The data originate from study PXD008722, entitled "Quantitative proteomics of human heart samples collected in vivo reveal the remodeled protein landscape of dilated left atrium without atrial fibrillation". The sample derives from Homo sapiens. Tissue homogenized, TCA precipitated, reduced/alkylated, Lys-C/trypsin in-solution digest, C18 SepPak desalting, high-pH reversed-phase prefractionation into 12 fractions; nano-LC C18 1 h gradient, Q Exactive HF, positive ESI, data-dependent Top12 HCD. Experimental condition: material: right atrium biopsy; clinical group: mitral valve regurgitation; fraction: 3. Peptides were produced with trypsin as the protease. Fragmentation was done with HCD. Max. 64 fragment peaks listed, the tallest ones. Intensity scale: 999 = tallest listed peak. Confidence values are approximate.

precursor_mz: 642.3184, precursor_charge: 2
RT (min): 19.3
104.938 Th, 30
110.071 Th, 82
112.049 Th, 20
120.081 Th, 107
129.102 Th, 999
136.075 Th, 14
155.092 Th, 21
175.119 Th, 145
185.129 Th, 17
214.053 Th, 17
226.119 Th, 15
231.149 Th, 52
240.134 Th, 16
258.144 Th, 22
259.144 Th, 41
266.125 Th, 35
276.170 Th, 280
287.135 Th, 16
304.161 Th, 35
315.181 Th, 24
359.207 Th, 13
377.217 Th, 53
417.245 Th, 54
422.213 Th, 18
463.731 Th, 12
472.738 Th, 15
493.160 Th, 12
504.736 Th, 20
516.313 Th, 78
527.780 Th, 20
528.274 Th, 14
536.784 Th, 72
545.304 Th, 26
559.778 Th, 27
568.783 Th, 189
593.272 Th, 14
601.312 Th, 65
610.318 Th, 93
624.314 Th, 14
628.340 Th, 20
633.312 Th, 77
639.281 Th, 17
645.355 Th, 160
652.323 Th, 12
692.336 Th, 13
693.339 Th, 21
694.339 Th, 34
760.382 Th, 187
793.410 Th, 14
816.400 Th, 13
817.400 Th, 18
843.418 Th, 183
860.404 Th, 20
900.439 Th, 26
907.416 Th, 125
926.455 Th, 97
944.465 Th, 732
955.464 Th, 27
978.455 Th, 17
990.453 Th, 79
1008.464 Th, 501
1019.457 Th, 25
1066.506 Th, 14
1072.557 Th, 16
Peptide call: FKTM[Oxidation]DEVIER (confident, 99%)
Mods: oxidation on M4; Formula: C55H90N14O19S; Calculated mass: 1282.6227 Da; Precursor error: -0.4 ppm; Backbone bonds with an ion: 9 of 9; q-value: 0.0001; Organism: Homo sapiens
Peak labels: 944.465 y8-CH4SO | 1008.464 y8 | 276.170 b2 | 568.783 y9++ | 760.382 y6 | 843.418 y7-CH4SO | 645.355 y5 | 175.119 y1 | 907.416 y7 | 120.081 imm F | 610.318 prec-CH4SO++ | 990.453 y8-H2O | 516.313 y4 | 633.312 prec-H2O++ | 536.784 y9-CH4SO++ | 417.245 y3 | 377.217 b3 | 259.144 b2-NH3 | 304.161 y2 | 559.778 y9-H2O++ | 504.736 y8++ | 639.281 b5 | 1072.557 y9-CH4SO | 287.135 y2-NH3 | 472.738 y8-CH4SO++ | 359.207 b3-H2O | 493.160 TM[Oxidation]DE internal